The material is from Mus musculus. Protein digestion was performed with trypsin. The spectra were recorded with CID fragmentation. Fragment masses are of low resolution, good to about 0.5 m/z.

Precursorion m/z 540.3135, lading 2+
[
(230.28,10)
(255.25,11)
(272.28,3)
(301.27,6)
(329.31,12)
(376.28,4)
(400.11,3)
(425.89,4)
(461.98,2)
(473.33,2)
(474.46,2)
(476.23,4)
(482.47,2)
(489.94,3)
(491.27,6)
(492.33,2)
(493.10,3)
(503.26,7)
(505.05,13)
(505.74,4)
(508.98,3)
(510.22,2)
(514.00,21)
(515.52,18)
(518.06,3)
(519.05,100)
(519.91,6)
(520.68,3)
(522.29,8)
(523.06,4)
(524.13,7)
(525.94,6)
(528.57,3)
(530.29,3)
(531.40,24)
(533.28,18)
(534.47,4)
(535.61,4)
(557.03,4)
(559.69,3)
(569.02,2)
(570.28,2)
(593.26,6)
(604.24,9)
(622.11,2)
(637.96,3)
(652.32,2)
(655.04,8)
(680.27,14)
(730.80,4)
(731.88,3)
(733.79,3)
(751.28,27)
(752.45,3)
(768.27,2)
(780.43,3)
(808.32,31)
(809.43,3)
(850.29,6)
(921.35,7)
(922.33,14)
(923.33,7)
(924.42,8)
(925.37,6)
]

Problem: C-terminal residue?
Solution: R, that is, arginine.

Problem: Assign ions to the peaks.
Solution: y3 +QPR at 400.11 | y5 +GF at 604.24 | y6 +F at 751.28 | b1 +(+229.16)-V at 329.31 | b2 +F at 476.23 | b3 +G at 533.28 | b4 +F at 680.27 | b5 +Q at 808.32 | a4 at 652.32 | parent-H2O^2 at 531.40 | b3 M+1 at 534.47 | y6 M+1 at 752.45 | b5 M+1 at 809.43

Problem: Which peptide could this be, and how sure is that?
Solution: (+229.16)-VFGFQPR
How sure: 0.95

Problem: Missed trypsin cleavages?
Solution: None were missed.

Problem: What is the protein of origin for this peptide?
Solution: Proteasome assembly chaperone 1 (Psmg1, Q9JK23), residues 154 to 160.

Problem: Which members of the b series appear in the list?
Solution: b1, b2, b3, b4 and b5.

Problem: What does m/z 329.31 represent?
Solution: You are looking at b1 at m/z 329.31, which corresponds to the first residue (V), charge 1+.